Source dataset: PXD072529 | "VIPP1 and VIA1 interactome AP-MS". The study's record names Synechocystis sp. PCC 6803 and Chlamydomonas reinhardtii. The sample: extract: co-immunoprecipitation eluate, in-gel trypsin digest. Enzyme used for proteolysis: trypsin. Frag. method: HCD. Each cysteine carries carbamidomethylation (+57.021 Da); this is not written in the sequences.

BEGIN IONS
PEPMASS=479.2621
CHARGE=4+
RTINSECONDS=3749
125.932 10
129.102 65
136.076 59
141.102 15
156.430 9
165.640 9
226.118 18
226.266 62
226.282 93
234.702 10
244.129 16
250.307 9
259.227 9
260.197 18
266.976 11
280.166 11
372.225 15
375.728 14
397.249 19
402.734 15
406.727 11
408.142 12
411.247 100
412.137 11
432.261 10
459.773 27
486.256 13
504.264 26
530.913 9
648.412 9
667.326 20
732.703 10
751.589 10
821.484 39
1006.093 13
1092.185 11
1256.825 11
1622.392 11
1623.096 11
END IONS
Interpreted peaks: 136.076 -> imm(Y) | 141.102 -> b3-H2O++ | 244.129 -> int. DK | 260.197 -> y2 | 375.728 -> b7++ | 402.734 -> b8-NH3++ | 408.142 -> int. YED | 411.247 -> b8++ | 459.773 -> b9++ | 486.256 -> y4-H2O | 504.264 -> y4 | 667.326 -> y5 | 821.484 -> b8
Sequence: KGLKPEPAPLSEYEDKL
Probability: 0.90
Lower-ranked matches: -
Mods: none
Calculated monoisotopic mass: 1913.0146 Da
Error: +2.5 ppm
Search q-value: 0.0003
Protein match: Elongation factor Tu, chloroplastic (CHLRE_12g516200v5, A8JHX9)
Species: Chlamydomonas reinhardtii
Neutral mass: 1913.019 Da
Order not fixed by the main ion series: K1-P7, L10-E12, E14-D15, K16-L17